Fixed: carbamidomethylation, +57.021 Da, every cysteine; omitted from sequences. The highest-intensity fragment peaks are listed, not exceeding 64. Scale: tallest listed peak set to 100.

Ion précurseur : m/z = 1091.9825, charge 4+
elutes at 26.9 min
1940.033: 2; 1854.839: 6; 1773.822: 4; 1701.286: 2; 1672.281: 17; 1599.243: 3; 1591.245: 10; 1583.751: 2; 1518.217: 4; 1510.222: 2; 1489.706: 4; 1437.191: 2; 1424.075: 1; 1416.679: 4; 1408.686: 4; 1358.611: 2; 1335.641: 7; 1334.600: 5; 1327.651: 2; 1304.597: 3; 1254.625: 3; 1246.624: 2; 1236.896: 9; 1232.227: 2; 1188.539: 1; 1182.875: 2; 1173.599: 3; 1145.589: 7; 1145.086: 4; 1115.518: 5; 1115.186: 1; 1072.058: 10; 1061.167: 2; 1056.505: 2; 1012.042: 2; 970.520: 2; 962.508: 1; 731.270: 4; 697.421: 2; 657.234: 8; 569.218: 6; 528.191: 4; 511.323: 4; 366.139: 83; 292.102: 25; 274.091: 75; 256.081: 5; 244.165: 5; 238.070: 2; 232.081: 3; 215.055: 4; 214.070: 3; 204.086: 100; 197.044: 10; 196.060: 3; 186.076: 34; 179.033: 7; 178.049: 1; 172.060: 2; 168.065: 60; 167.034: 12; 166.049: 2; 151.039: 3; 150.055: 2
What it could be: no reliable match
Precursor neutral mass: 4363.901 Da

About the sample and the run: The enzyme used for digestion was trypsin. The spectra were recorded with HCD fragmentation.